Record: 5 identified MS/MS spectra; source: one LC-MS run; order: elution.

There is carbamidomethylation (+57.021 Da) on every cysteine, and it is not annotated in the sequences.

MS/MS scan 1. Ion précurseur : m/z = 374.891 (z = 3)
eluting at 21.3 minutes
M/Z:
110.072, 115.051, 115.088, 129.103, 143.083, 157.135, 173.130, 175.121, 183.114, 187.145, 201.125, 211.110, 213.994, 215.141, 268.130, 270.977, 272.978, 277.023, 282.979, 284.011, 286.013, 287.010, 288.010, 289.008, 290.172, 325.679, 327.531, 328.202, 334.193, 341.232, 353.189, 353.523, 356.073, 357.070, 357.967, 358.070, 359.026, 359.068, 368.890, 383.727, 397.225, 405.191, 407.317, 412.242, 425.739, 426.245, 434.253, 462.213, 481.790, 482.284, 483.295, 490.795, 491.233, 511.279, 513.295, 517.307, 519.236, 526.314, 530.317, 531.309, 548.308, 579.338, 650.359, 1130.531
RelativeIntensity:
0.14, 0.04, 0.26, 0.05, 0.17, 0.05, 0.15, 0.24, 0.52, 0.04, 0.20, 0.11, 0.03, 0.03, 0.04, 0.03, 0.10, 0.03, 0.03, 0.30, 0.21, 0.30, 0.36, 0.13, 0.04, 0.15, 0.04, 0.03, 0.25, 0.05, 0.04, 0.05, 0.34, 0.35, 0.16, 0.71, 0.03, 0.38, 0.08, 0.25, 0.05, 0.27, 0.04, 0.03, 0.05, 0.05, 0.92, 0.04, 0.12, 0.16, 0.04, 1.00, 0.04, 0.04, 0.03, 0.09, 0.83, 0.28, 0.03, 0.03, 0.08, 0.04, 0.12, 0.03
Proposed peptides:
1. AALTVHQARR (0.99)
Intensity explained: 41%
From protein: RUS family member 1 (RUSF1, Q96GQ5)
Protein's organism: Homo sapiens
Precursor neutral mass: 1121.651 Da
Fragment annotation:
y1 175.121
y4 530.317
y5^2 334.193
y6^2 383.727
y7^2 434.253
y8^2 490.795
y8^3 327.531
y9^2 526.314
b2 143.083
y4-17 513.295
y5-17 650.359
y5-17^2 325.679
y7-17^2 425.739
y8-18^2 481.790
y8-17^2 482.284
y9-18^2 517.307
a2 115.088
prec-18^3 368.890
immonium H 110.072
y7-17^2 isotope 426.245

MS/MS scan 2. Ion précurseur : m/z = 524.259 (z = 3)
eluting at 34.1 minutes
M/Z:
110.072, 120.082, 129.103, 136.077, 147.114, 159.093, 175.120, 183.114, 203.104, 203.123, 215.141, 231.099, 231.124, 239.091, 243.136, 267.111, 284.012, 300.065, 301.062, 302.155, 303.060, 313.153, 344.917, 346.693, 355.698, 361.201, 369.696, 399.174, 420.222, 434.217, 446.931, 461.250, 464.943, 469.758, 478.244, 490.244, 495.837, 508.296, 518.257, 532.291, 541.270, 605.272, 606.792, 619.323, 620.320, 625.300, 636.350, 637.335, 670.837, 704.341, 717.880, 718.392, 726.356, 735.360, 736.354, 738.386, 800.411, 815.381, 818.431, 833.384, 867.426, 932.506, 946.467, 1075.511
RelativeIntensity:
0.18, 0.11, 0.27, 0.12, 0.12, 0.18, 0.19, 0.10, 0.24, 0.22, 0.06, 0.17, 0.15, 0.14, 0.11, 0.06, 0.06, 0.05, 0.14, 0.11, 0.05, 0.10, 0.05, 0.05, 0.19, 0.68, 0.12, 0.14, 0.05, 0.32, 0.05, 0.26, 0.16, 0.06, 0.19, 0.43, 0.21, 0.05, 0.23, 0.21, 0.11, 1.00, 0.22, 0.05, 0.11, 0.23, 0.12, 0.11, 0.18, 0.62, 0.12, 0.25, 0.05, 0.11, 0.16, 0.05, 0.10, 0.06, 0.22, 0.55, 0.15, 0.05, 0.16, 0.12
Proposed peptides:
1. TEKHQ[Deamidated]LEVDEWR (0.99)
Intensity explained: 61%
From protein: RUS family member 1 (RUSF1, Q96GQ5)
Protein's organism: Homo sapiens
Precursor neutral mass: 1569.755 Da
Fragment annotation:
y1 175.120
y2 361.201
y3 490.244
y4 605.272
y5 704.341
y6 833.384
y7 946.467
y8 1075.511
y9^2 606.792
y10^2 670.837
y11^2 735.360
b2 231.099
b5 625.300
b5^2 313.153
b6 738.386
b6^2 369.696
b7 867.426
b7^2 434.217
b9^2 541.270
y6-18 815.381
y11-18^2 726.356
b4-18 478.244
a2 203.104
prec-18^3 518.257
internal Q[Deamidated]L-28 215.141
internal Q[Deamidated]L 243.136
internal HQ[Deamidated] 267.111
immonium H 110.072
immonium W 159.093

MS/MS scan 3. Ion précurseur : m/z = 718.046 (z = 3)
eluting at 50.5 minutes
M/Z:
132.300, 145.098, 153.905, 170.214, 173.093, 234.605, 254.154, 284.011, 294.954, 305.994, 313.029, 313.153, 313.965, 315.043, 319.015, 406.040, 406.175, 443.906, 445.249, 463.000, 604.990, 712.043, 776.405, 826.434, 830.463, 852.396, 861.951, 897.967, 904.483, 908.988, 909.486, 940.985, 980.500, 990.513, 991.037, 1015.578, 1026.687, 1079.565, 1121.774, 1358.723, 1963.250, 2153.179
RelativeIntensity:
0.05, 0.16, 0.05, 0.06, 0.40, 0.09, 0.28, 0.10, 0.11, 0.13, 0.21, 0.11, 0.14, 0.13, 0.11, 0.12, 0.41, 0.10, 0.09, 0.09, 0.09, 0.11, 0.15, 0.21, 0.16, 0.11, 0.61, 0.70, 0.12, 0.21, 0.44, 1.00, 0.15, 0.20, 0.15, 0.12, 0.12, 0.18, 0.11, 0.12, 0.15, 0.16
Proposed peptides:
1. ATVSAATATWLVKDSTGM[Oxidation]LGR (0.90)
Intensity explained: 49%
From protein: RUS family member 1 (RUSF1, Q96GQ5)
Protein's organism: Homo sapiens
Precursor neutral mass: 2151.116 Da
Fragment annotation:
y8 852.396
y9 980.500
y10 1079.565
y15^2 826.434
y16^2 861.951
y18^2 940.985
y19^2 990.513
b2 173.093
y18-64^2 908.988
b3-18 254.154
a2 145.098
prec-18^3 712.043
y18-64^2 isotope 909.486

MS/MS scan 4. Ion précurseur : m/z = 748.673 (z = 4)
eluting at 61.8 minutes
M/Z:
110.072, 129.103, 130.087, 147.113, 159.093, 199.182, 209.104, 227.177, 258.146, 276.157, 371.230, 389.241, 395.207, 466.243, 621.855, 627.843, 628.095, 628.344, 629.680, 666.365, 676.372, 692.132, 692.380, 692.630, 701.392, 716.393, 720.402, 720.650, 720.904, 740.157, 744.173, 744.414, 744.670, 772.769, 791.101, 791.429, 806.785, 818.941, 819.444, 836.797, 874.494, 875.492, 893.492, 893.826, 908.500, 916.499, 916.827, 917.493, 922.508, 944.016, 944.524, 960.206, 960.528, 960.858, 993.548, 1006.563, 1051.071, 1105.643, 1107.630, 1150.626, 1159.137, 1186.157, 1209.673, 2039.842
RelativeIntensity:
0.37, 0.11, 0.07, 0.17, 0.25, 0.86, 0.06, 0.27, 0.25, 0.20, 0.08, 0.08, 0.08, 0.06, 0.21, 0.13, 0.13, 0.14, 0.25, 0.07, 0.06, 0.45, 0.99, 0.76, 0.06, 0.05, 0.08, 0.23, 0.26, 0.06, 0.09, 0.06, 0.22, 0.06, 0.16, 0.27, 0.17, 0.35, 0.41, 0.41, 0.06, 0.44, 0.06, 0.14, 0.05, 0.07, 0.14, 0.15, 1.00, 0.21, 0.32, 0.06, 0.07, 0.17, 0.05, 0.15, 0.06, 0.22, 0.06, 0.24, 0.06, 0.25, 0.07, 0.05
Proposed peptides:
1. LISGLHASINVHLSARYLLQETWLEK (0.98)
Intensity explained: 85%
From protein: ERO1-like protein alpha (ERO1A, Q96HE7)
Protein's organism: Homo sapiens
Precursor neutral mass: 2990.663 Da
Fragment annotation:
y1 147.113
y2 276.157
y3 389.241
y5 676.372
y13^2 818.941
y14^2 875.492
y15^2 944.016
y15^3 629.680
y16^2 993.548
y19^2 1150.626
y20^2 1186.157
y20^3 791.101
y21^3 836.797
y22^3 874.494
y23^3 893.492
y24^3 922.508
y24^4 692.132
y25^3 960.206
y25^4 720.402
b2 227.177
b4 371.230
b10 1006.563
b11 1105.643
b12^2 621.855
b21^3 772.769
y1-18 129.103
y1-17 130.087
y2-18 258.146
b17-17^2 908.500
a2 199.182
prec-18^4 744.173
prec-17^4 744.414
internal HA 209.104
internal SGLH 395.207
immonium H 110.072
immonium W 159.093
y24^4 isotope 692.380
y24^4 2nd isotope 692.630
y25^4 isotope 720.650
y25^4 2nd isotope 720.904
y20^3 isotope 791.429
y13^2 isotope 819.444
y23^3 isotope 893.826
y15^2 isotope 944.524

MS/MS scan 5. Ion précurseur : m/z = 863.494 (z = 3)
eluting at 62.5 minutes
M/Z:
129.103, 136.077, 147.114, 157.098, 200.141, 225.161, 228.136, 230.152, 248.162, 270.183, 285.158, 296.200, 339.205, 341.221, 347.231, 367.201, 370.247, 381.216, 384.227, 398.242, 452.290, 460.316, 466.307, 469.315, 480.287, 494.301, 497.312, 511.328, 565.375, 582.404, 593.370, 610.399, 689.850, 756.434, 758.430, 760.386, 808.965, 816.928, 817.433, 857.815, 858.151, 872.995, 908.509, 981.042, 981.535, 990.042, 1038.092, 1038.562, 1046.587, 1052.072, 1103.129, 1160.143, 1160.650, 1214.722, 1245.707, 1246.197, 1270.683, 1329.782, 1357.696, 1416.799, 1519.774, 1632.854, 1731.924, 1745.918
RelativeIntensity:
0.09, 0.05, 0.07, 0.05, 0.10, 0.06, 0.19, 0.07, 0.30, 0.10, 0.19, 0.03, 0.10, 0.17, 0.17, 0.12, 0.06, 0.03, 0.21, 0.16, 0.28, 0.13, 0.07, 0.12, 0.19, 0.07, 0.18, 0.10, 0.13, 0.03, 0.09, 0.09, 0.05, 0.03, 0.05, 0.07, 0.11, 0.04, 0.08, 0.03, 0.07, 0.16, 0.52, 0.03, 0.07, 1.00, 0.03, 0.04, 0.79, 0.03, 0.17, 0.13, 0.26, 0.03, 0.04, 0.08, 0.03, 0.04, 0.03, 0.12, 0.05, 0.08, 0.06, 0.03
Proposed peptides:
1. VGLNLLYAQTVSDIERGWILVTK (0.99)
Intensity explained: 79%
From protein: Sorting nexin-17 (SNX17, Q15036)
Protein's organism: Homo sapiens
Precursor neutral mass: 2587.460 Da
Fragment annotation:
y1 147.114
y2 248.162
y3 347.231
y4 460.316
y12 1416.799
y13^2 758.430
y14^2 808.965
y15^2 872.995
y16^2 908.509
y17^2 990.042
y18^2 1046.587
y19^2 1103.129
y20^2 1160.143
b2 157.098
b3 270.183
b4 384.227
b5 497.312
b6 610.399
y2-18 230.152
y17-18^2 981.042
y17-17^2 981.535
b4-17 367.201
b5-17 480.287
b6-17 593.370
b7-17 756.434
a2 129.103
a5 469.315
a6 582.404
prec-17^3 857.815
internal LN-28 200.141
internal LN 228.136
internal GLN 285.158
internal LNL 341.221
internal GLNL 398.242
immonium Y 136.077
prec-17^3 isotope 858.151
y20^2 isotope 1160.650

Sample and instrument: Species: Homo sapiens. Proteins were cut into peptides with trypsin. The fragments were produced by HCD.